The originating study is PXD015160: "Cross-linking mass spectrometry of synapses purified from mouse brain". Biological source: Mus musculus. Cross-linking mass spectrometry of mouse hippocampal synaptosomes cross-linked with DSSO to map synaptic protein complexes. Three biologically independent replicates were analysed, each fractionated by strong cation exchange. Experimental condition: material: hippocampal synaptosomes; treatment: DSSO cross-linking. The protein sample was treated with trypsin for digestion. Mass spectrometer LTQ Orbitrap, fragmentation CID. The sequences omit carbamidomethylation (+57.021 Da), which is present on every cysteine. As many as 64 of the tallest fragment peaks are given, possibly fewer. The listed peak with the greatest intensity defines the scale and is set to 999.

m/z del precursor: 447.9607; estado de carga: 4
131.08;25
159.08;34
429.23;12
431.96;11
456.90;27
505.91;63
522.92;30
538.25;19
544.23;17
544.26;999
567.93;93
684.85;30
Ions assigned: 131.08 -> a2, 159.08 -> b2, 429.23 -> y8^2, 431.96 -> parent-CH4SO^4, 456.90 -> y12^3, 505.91 -> y13^3, 544.26 -> y14^3, 567.93 -> y15^3, 684.85 -> y12^2
Proposed peptide: SADM(+15.99)PEREGHLQSTSK, probability 90%
Modifications: oxidation on M4
Elemental formula: C71H117N23O29S
Monoisotopic mass: 1787.8108 Da
Precursor mass error: +1.6 ppm
Explained intensity: 95%
Backbone bonds with an ion: 5 of 15
Protein: Myosin phosphatase Rho-interacting protein (Mprip, Q5SWZ5)
Residues: 1135-1150
Stretches of unproven order: P5-E8, G9-K16